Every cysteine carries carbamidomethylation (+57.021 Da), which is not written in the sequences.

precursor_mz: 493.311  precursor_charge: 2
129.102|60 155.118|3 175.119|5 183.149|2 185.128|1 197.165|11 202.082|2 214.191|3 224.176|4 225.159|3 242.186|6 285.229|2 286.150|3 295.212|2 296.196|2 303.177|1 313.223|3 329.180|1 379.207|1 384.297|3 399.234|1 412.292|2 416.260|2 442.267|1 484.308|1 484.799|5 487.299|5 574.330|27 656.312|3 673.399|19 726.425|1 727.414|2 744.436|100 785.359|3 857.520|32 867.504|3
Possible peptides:
1. KIAVSAIQR (confidence 99%)
Molecular formula: C43H80N14O12
Matched intensity: 73%
Measured neutral mass: 984.607 Da
Annotation: 744.436 (y7) | 857.520 (y8) | 574.330 (y5) | 673.399 (y6) | 242.186 (b2) | 484.799 (prec-NH3^2+) | 487.299 (y4) | 175.119 (y1) | 224.176 (b2-H2O) | 214.191 (a2) | 384.297 (a4) | 225.159 (b2-NH3) | 313.223 (b3) | 286.150 (y2-NH3) | 296.196 (b3-NH3) | 412.292 (b4) | 285.229 (a3) | 416.260 (y3) | 295.212 (b3-H2O) | 727.414 (y7-NH3) | 303.177 (y2) | 185.128 (internal IA) | 726.425 (y7-H2O) | 329.180 (internal AVSA) | 484.308 (prec-H2O^2+) | 399.234 (y3-NH3)

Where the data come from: Recorded for this sample: run type: standard. Method used for fragmentation: HCD. Source: synthetic peptides.